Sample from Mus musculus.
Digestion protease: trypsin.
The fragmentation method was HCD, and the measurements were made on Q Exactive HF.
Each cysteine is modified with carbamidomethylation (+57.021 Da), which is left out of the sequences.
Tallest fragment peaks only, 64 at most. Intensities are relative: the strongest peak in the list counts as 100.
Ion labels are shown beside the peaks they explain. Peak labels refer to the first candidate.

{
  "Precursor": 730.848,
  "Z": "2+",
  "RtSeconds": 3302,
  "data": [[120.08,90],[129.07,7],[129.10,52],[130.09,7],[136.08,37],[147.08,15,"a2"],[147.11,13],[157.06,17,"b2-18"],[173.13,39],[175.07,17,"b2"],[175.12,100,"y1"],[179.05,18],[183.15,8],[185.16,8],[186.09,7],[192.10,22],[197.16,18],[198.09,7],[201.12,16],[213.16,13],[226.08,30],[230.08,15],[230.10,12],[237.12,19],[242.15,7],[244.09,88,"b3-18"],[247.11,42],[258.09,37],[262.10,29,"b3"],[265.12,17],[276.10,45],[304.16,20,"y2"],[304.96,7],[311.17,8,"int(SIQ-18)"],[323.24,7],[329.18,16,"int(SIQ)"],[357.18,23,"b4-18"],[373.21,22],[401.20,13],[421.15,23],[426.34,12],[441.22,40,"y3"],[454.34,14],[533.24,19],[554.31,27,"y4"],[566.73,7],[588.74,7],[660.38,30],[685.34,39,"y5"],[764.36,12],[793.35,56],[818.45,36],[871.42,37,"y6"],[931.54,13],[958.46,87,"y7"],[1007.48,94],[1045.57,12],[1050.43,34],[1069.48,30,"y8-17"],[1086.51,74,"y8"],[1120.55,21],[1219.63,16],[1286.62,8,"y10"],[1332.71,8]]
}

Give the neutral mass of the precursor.
1459.681 Da, from (m/z − 1.00728) × 2.

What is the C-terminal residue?
Arginine, written R.

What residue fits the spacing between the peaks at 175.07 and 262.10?
A residue mass of 87.03, that of serine (S), matches the observed gap of 87.03.

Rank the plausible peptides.
  SSSIQSWMLHER (confidence 99%)
Likely also present: KLVIPSELGYGER, charge 2, m/z 730.91; its peaks: b4 454.34, y9 1007.48, y10 1120.55, y11 1219.63, y12 1332.71